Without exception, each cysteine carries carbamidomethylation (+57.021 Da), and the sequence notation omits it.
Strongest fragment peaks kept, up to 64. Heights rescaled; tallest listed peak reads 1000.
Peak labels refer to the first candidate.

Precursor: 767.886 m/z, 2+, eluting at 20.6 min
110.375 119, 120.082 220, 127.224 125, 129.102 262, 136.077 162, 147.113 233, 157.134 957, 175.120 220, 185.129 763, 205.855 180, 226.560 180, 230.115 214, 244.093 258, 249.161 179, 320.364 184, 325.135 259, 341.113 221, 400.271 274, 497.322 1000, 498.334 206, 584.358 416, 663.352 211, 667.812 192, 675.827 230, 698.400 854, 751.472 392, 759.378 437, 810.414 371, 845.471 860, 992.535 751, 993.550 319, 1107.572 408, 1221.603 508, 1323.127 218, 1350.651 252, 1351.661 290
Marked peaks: 147.113 y1 +K, 400.271 y3 +PR, 497.322 y4 +P, 584.358 y5 +S, 698.400 y6 +N, 845.471 y7 +F, 992.535 y8 +F, 1107.572 y9 +D, 1221.603 y10 +N, 1350.651 y11 +E, 675.827 y11++, 185.129 b2 +AL, 129.102 y1-H2O, 157.134 a2, 759.378 precursor-NH3++, 244.093 int EN, 120.082 imm. F, 1351.661 y11 isotope
What it could be:
- ALENDFFNSPPRK, 0.99
PTMs: none
Backbone bonds with an ion: 10 of 12
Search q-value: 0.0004

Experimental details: Sample source (organism): Homo sapiens. Sample details: strain: HepG2; material: cell lysate; extract: biotinylated RNA probe streptavidin pull-down; fraction: gel band 04. Enzyme used for proteolysis: trypsin. Measured on Orbitrap Fusion Lumos.